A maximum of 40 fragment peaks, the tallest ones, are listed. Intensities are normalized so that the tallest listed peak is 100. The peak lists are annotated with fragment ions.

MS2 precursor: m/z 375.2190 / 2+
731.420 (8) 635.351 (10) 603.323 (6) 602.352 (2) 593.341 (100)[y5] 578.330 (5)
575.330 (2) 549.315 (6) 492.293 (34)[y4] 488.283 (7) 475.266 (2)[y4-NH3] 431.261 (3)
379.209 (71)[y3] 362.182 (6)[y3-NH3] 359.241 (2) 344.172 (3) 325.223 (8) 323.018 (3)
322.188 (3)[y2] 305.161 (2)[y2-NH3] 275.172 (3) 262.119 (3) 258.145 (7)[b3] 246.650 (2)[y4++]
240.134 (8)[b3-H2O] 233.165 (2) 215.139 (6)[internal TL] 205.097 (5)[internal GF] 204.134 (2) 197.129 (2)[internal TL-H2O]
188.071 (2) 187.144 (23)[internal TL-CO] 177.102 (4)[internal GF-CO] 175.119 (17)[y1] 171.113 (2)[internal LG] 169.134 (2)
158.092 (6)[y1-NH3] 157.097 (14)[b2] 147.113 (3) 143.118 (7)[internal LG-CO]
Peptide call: GVTLGFR, 99%
Modified residues: none | Calculated mass: 748.4232 Da | Precursor mass error: +0.4 ppm | Share of listed intensity explained: 80% | Organism: Mus musculus | Observed mass: 748.423 Da | Order not shown by the fragments: G1-V2

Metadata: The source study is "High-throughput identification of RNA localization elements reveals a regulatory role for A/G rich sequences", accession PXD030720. Sample origin: Mus musculus. The study identifies RNA sequence elements in mouse 3′ UTRs that direct transcripts to neurites, using a massively parallel reporter assay in neuronal cell lines. Proteins binding the identified localization elements were found by pull-down with desthiobiotinylated RNA probes from lysates of differentiated CAD or N2a cells, followed by LC-MS/MS. Sample details: material: RNA pull-down eluate from differentiated neuronal cell lysate; extract: desthiobiotinylated RNA affinity purification. Digestion enzyme: trypsin. The instrument was Q Exactive HF. Fragment m/z values are singly charged equivalents where a charge could be assigned, and as recorded otherwise.